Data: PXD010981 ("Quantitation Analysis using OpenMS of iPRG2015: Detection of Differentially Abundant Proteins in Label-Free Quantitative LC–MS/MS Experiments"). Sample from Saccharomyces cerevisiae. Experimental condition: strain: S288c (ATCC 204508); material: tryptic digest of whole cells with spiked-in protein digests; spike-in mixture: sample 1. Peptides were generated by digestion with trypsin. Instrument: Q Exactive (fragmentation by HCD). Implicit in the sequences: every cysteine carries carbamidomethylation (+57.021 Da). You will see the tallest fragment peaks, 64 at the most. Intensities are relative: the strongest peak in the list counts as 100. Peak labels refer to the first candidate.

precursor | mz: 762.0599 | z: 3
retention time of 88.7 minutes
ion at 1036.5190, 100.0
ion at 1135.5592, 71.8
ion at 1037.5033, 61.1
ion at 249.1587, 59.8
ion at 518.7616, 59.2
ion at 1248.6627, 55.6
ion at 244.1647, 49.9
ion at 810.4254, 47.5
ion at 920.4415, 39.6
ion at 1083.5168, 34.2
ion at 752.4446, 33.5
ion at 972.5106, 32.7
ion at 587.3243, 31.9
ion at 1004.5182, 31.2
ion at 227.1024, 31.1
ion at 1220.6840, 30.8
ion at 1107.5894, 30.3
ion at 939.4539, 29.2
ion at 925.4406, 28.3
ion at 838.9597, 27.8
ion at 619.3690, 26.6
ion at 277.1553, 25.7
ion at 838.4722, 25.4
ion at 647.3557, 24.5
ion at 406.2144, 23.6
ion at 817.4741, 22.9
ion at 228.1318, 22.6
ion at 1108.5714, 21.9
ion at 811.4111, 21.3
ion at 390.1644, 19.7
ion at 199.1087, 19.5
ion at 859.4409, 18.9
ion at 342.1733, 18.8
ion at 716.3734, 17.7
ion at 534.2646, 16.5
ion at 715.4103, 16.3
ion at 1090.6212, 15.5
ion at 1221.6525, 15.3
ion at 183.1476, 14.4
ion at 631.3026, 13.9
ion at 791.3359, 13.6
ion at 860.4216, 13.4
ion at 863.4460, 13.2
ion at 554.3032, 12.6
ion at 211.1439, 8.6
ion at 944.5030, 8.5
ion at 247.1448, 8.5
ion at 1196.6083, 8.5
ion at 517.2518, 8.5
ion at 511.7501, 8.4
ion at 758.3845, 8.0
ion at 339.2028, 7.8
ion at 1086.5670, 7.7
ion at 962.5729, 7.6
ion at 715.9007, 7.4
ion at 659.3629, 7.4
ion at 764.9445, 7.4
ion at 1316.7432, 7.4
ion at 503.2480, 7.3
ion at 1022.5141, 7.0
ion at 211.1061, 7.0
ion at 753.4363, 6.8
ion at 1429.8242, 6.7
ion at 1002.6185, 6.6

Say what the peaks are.
406.2144 = y3 +CVK | 534.2646 = y4 +Q | 647.3557 = y5 +L | 810.4254 = y6 +Y | 939.4539 = y7 +E | 1036.5190 = y8 +P | 518.7616 = y8^2 | 1004.5182 = y16^2 | 277.1553 = b2 +LY | 925.4406 = b7 | 1022.5141 = b8 +P | 511.7501 = b8^2 | 1135.5592 = b9 +I | 1248.6627 = b10 +L | 517.2518 = y4-NH3 | 249.1587 = a2 | 1107.5894 = a9 | 390.1644 = int PEY | 503.2480 = int LPEY | 791.3359 = int PEYLQC

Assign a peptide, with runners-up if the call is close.
LYAEERYPILPEYLQCVK 0.99

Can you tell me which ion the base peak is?
The ion observed at m/z 1036.5190 is y8. It represents the last 8 residues (PEYLQCVK), charge 1+.